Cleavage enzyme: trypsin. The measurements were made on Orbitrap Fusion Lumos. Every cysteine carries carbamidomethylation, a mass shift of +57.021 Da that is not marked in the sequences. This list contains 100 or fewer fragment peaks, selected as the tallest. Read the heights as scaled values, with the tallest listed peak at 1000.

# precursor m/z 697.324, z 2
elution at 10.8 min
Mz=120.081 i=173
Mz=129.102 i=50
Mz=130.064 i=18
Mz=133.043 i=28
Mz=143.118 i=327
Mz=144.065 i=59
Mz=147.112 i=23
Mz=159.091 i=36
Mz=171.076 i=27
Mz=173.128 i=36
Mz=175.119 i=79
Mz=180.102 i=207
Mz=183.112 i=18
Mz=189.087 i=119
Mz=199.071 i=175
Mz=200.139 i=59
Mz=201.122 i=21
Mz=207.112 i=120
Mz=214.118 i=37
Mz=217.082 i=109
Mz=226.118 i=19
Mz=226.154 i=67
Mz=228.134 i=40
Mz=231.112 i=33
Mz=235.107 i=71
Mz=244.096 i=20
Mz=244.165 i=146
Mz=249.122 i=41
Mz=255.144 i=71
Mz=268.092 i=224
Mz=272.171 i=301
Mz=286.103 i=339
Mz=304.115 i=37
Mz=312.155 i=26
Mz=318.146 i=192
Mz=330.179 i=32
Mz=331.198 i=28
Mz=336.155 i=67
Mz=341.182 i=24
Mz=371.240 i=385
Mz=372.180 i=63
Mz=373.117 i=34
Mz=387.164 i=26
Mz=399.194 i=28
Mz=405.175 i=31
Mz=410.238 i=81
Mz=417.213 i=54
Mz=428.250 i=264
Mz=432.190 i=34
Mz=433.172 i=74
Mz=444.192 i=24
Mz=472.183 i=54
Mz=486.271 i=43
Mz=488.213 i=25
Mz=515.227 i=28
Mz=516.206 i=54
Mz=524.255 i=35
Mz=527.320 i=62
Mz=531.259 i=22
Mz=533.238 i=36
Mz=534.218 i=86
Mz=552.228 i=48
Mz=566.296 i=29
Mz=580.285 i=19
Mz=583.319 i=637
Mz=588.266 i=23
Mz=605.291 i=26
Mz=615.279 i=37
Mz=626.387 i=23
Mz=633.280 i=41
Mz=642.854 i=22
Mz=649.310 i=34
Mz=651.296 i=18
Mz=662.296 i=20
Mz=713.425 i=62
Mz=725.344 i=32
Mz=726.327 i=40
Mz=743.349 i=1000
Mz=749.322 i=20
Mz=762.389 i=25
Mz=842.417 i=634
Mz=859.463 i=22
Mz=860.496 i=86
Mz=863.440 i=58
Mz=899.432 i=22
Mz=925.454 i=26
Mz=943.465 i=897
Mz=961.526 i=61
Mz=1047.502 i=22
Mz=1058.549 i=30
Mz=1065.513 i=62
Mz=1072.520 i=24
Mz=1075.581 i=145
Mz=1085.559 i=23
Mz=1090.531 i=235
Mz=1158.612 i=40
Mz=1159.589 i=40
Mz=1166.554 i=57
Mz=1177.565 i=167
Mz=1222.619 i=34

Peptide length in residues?
Residue count: 12.

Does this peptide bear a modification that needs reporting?
No, nothing to report.

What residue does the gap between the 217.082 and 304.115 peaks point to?
With a residue mass of 87.032, serine (S) matches the gap of 87.033.

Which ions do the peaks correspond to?
y1 +R (175.119), y2 +P (272.171), y3 +V (371.240), y4 +D (486.271), y5 +P (583.319), y6 +C (743.349), y6^2 (372.180), y7 +V (842.417), y8 +T (943.465), y9 +F (1090.531), y10 +S (1177.565), b2 +DT (217.082), b3 +S (304.115), b5 +FT (552.228), b6 +V (651.296), y2-17 (255.144), y5-17 (566.296), y6-18 (725.344), y6-17 (726.327), y8-18 (925.454), y9-18 (1072.520), y10-18^2 (580.285), b2-18 (199.071), b3-18 (286.103), b4-18 (433.172), b5-18 (534.218), a2 (189.087), int TV-28 (173.128), int TV-18 (183.112), int TV (201.122), int SF-28 (207.112), int FT-18 (231.112), int SF (235.107), int FT (249.122), int PDV (312.155), int TSF-18 (318.146), int TSF (336.155), int CPD (373.117), int VCPD (472.183), imm(F) (120.081), imm(C(cam)) (133.043)

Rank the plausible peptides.
#1 DTSFTVCPDVPR, 99%

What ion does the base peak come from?
m/z 743.349 is due to y6, that is, the last 6 residues (CPDVPR), charge 1+.